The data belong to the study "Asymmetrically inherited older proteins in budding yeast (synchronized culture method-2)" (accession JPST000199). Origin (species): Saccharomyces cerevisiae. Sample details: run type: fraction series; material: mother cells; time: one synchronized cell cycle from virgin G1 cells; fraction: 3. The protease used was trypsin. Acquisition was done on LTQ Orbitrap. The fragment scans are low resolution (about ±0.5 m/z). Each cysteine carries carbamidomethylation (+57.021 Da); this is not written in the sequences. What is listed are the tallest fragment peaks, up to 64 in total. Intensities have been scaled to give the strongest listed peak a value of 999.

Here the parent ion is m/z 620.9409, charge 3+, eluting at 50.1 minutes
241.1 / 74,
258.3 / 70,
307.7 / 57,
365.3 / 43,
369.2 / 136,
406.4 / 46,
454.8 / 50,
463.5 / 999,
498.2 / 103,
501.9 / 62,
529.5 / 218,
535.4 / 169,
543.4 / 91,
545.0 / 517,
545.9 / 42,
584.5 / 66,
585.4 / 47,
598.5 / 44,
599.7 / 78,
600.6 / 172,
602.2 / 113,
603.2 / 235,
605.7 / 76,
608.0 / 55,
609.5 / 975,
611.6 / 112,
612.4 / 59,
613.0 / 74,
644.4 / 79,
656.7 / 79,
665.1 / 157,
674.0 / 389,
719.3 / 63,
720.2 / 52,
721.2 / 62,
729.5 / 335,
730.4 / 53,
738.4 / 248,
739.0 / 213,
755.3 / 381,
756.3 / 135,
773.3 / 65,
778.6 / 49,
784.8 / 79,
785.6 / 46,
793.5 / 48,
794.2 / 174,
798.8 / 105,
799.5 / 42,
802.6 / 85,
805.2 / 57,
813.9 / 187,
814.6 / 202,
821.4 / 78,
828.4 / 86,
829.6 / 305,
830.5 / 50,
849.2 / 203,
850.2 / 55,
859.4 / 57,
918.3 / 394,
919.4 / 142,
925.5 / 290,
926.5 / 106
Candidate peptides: {"QEQEEEYPVDAHMQK": "99%"}
Mods: none
Elemental formula: C78H117N21O30S
Precursor mass error: +0.7 ppm
Matched intensity: 58%
Cleavages seen: 9 of 14
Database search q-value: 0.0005
Precursor neutral mass: 1859.801 Da
Residues whose order the peaks leave open: Q1-E2, D10-A11, H12-K15
Labelled peaks: {"y8++": 463.5, "y10++": 609.5, "y9++": 545.0, "b7-H2O": 918.3, "y11++": 674.0, "b6-H2O": 755.3, "y6": 729.5, "y8": 925.5, "y12++": 738.4, "y13+++": 535.4, "b7-H2O isotope": 919.4, "b3-NH3": 369.2, "y8 isotope": 926.5, "b4-NH3": 498.2, "y4": 543.4, "y7": 828.4, "y13++": 802.6, "b5": 644.4, "b2-NH3": 241.1, "b6": 773.3, "y6 isotope": 730.4}